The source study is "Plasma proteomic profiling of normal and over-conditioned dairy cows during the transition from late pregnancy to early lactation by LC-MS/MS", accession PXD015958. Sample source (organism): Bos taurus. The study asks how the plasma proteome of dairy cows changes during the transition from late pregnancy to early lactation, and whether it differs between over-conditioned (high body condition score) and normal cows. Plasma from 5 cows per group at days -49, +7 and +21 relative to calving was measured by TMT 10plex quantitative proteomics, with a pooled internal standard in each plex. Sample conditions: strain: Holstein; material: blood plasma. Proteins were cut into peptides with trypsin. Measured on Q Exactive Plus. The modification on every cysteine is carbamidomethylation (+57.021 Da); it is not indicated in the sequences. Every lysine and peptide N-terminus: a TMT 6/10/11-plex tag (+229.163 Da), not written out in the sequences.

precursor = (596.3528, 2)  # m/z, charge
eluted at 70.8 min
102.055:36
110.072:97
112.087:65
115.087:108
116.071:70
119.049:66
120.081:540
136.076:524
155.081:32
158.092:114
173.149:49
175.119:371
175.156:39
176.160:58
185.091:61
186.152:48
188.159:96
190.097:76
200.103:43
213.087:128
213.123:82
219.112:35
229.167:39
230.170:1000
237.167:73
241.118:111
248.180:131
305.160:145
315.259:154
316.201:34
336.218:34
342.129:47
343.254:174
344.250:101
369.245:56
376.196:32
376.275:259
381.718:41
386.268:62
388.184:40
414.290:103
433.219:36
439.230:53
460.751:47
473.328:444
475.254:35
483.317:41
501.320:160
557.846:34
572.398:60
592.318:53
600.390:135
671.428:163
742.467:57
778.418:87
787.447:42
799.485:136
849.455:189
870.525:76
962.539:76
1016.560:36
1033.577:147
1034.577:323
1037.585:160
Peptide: LASVAAGAFR (prob. 90%)
Mods: only the fixed ones
Formula: C51[13C]4H91N14[15N]O14
Calculated mass: 1190.6974 Da
Precursor error: -5.4 ppm
Intensity explained: 55%
Protein match: Leucine rich alpha-2-glycoprotein 1 (LRG1, A0AAA9TBW3)
Residues: 260-269
Protein's organism: Bos taurus
Assigned peaks: 112.087 (imm(R-NH3)), 120.081 (imm(F)), 158.092 (y1-NH3), 175.119 (y1), 200.103 (internal AAG), 219.112 (internal AF), 230.170 (tag ion), 305.160 (y2-NH3), 315.259 (a1), 343.254 (b1), 376.196 (y3-NH3), 414.290 (b2), 433.219 (y4-NH3), 473.328 (a3), 501.320 (b3), 572.398 (a4), 592.318 (y6), 600.390 (b4), 671.428 (b5), 742.467 (b6), 778.418 (y8), 799.485 (b7), 849.455 (y9), 870.525 (b8)